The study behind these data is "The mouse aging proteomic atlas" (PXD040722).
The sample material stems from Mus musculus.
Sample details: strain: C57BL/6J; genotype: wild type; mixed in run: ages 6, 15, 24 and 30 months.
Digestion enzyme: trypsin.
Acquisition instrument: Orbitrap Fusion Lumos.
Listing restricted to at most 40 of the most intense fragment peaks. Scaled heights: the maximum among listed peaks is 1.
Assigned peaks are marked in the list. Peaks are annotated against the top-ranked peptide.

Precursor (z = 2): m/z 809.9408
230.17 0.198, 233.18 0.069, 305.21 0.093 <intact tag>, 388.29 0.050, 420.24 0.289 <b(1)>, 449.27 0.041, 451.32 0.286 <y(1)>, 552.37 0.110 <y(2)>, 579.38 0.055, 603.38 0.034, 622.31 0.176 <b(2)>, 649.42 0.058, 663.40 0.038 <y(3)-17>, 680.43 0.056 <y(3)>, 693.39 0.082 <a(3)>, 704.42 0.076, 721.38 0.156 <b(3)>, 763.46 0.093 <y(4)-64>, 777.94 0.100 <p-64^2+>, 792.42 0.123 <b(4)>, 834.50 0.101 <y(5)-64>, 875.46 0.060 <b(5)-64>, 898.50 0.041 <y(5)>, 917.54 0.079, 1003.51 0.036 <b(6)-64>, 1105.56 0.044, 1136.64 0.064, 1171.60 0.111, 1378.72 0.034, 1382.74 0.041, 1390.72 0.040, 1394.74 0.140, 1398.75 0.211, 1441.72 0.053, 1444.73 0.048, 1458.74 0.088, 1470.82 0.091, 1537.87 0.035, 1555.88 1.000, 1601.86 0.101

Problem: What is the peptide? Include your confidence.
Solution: [TMTpro]-DW[Oxidation]VAM[Oxidation]QTK[TMTpro]
How sure: 0.90
Other contenders: none close

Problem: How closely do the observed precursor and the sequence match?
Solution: The calculated m/z equals 809.9414; accordingly, the error equals -0.7 ppm.